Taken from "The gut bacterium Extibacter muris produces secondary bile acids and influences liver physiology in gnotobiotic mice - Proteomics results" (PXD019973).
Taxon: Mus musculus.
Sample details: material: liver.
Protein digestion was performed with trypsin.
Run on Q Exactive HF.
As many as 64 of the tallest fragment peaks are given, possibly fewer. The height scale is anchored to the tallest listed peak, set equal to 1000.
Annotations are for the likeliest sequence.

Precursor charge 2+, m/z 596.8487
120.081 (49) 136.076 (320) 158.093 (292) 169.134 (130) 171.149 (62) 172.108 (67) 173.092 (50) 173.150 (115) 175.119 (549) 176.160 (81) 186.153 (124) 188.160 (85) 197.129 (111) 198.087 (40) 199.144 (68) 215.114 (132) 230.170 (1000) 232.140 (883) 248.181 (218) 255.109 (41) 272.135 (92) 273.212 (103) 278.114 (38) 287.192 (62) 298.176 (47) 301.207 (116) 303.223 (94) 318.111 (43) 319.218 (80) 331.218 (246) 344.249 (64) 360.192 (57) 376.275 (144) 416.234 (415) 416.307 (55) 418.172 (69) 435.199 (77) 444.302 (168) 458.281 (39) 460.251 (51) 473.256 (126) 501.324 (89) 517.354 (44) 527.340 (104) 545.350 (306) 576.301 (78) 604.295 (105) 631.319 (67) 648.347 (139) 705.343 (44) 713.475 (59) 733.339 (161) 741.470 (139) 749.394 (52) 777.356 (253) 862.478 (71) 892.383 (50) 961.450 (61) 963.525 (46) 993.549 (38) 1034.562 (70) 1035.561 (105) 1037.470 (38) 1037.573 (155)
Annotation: 136.08 [immonium Y], 158.09 [y1-NH3], 175.12 [y1], 230.17 [intact tag], 272.14 [y2-NH3], 298.18 [int. TPV], 303.22 [a1], 331.22 [b1], 360.19 [int. PVY], 416.31 [a2], 435.20 [y3-NH3], 444.30 [b2], 517.35 [a3], 527.34 [b3-H2O], 545.35 [b3], 631.32 [y5-NH3], 648.35 [y5], 713.48 [a5], 741.47 [b5], 749.39 [y6], 862.48 [y7]
First choice: [TMT6plex]-TITPVYNR
Estimated confidence: 0.99
Formula: C51[13C]4H90N13[15N]O15; Theoretical neutral mass: 1191.6815 Da; Precursor error: +1.2 ppm; Share of listed intensity explained: 45%; Bonds covered: 5 of 7; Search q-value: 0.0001; Order not fixed by the main ion series: P4-V5, Y6-N7